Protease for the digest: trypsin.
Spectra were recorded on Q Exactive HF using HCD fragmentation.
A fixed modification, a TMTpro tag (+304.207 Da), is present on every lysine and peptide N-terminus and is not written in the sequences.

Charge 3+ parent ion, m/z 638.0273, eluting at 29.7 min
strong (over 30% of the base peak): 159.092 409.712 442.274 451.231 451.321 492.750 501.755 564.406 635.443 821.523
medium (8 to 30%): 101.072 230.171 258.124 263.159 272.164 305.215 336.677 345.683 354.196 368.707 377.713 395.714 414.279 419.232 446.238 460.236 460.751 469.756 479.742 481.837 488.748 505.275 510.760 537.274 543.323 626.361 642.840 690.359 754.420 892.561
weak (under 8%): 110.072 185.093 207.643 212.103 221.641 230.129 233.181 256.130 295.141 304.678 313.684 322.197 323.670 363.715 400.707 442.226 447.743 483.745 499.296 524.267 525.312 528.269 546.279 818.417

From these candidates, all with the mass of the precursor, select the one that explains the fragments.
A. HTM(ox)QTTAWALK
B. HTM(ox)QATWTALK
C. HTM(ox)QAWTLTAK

Candidate A, HTM(ox)QTTAWALK. For the b and y ions, the match counts are 16 for A, 11 for B and 9 for C.

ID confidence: 0.99
Fragment assignments: 451.321 (y1), 564.406 (y2), 635.443 (y3), 442.274 (b1), 451.231 (b5-H2O++), 501.755 (b6-H2O++), 159.092 (Imm-W), 409.712 (b4++), 821.523 (y4), 543.323 (b2), 345.683 (b3++), 537.274 (b7-H2O++), 336.677 (b3-H2O++), 690.359 (b3), 272.164 (b2++), 305.215 (cleaved tag), 626.361 (b3-CH4SO), 460.236 (b5++), 263.159 (b2-H2O++), 892.561 (y5), 414.279 (a1), 101.072 (Imm-Q), 258.124 (internal AW), 510.760 (b6++), 754.420 (b4-CH4SO), 546.279 (b7++), 230.129 (internal AW-CO), 525.312 (b2-H2O), 110.072 (Imm-H), 221.641 (b1++), 818.417 (b4), 400.707 (b4-H2O++)